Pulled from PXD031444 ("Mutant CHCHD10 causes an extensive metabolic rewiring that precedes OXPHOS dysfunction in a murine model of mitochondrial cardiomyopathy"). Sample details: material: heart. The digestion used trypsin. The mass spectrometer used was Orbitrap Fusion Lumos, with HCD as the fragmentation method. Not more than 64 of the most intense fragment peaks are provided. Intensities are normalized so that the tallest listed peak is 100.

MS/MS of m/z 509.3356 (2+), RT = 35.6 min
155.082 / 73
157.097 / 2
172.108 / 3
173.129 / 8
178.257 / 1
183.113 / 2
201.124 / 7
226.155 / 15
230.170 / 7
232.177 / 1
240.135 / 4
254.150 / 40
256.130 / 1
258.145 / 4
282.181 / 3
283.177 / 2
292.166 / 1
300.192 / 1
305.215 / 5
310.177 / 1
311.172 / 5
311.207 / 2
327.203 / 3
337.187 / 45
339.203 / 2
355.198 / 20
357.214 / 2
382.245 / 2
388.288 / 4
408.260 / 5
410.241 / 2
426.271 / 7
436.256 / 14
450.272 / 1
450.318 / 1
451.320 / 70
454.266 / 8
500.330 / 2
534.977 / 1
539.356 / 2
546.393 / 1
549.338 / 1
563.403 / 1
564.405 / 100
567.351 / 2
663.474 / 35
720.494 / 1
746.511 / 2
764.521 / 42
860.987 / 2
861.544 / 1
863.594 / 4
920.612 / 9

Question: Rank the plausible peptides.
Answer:
1. PGVTVLK(tmtpro) - 99%

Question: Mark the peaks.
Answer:
- b2, 155.082
- int GV, 157.097
- int VT-CO, 173.129
- int VT-H2O, 183.113
- int VT, 201.124
- a3, 226.155
- int GVT-H2O, 240.135
- b3, 254.150
- int GVT, 258.145
- int VTV-H2O, 282.181
- int VTV, 300.192
- intact tag, 305.215
- a4, 327.203
- b4-H2O, 337.187
- b4, 355.198
- int GVTV, 357.214
- a5, 426.271
- b5-H2O, 436.256
- y1, 451.320
- b5, 454.266
- parent-H2O 2+, 500.330
- a6, 539.356
- y2-H2O, 546.393
- b6-H2O, 549.338
- y2, 564.405
- b6, 567.351
- y3, 663.474
- y4-H2O, 746.511
- y4, 764.521
- y5, 863.594
- y6, 920.612

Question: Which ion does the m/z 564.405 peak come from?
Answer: m/z 564.405 = y2; the last 2 residues (LK), charge 1+.

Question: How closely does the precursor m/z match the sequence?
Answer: That is an error of +1.2 ppm, since the calculated m/z is 509.3350.

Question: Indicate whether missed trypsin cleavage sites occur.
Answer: No.